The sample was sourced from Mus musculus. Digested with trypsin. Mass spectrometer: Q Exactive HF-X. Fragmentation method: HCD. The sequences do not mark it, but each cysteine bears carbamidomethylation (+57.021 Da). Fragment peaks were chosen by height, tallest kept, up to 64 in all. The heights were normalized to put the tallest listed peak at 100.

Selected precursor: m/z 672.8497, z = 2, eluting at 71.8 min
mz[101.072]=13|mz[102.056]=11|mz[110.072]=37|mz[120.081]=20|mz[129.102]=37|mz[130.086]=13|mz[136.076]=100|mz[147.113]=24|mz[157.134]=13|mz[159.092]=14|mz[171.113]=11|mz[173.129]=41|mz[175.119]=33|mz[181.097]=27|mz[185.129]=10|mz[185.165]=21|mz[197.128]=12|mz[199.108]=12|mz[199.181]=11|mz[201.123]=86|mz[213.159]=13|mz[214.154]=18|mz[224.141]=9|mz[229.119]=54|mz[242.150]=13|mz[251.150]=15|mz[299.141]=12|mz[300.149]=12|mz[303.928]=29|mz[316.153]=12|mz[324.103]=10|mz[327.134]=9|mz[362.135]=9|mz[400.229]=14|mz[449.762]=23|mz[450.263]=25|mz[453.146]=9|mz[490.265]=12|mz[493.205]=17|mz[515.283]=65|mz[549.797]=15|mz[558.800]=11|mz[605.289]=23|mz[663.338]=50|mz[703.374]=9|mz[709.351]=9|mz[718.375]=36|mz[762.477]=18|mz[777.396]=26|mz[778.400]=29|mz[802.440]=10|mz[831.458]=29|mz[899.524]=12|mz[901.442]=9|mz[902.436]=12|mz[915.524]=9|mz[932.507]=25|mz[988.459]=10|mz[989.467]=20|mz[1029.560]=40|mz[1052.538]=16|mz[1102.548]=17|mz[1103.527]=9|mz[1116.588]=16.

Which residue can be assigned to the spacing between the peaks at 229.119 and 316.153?
Gap of 87.034 observed, consistent with residue mass 87.032 for serine (S).

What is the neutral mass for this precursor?
1343.685 Da, where the mass equals 2 times (m/z − 1.00728).

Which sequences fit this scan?
DLSPTLLDNSAAK
How sure: high, 90%

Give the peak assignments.
147.113 y1 +K, 490.265 y5, 605.289 y6 +D, 718.375 y7 +L, 831.458 y8 +L, 932.507 y9 +T, 1029.560 y10 +P, 515.283 y10^2, 1116.588 y11 +S, 558.800 y11^2, 229.119 b2 +DL, 316.153 b3 +S, 129.102 y1-H2O, 130.086 y1-NH3, 549.797 y11-H2O^2, 201.123 a2

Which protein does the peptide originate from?
CTTNBP2 N-terminal-like protein (Cttnbp2nl, Q99LJ0), residues 486 to 498.